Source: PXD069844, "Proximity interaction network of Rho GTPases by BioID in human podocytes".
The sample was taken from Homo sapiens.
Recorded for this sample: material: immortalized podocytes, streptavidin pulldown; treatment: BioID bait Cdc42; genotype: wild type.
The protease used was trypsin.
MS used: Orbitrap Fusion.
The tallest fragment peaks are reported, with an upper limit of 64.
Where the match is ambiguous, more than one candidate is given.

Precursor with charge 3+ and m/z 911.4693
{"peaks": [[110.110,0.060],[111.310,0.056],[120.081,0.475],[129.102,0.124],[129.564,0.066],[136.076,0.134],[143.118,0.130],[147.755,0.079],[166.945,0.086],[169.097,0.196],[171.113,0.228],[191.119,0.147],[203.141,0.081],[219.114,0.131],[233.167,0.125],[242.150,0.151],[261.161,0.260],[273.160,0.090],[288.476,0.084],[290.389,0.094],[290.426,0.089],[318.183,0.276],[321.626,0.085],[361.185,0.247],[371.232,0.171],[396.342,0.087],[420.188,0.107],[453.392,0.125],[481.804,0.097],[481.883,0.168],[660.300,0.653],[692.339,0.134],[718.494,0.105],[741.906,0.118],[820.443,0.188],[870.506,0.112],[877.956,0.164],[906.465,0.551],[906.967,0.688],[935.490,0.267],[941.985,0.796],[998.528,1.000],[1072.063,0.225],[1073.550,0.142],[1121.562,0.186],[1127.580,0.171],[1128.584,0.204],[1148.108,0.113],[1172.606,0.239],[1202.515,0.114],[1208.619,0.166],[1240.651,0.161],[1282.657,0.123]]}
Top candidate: VAFASNFLAGDASLQIEPLKPSDEGR
Match confidence: high
Formula: C121H190N32O40
Monoisotopic mass: 2731.3817 Da
Share of listed intensity explained: 67%
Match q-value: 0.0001
Protein's organism: Homo sapiens
Neutral mass: 2731.386 Da
Order taken from the database: V1-A2, S5-N6, F7-L8, A12-Q15, P18-K20, P21-D23, E24-R26
Labelled peaks:
- y3 +EGR, 361.19
- y6 +PSD, 660.30
- y9 +PLK, 998.53
- y10 +E, 1127.58
- y11 +I, 1240.65
- y15++, 820.44
- y16++ +D, 877.96
- y17++ +G, 906.47
- y18++ +A, 941.99
- y20++ +FL, 1072.06
- y22++ +SN, 1172.61
- b2 +VA, 171.11
- b3 +F, 318.18
- a2, 143.12
- int AF-CO, 191.12
- int AF, 219.11
- int FL-CO, 233.17
- int LQ, 242.15
- int FL, 261.16
- int FASN, 420.19
- F immonium, 120.08
- y17++ isotope, 906.97
- y10 isotope, 1128.58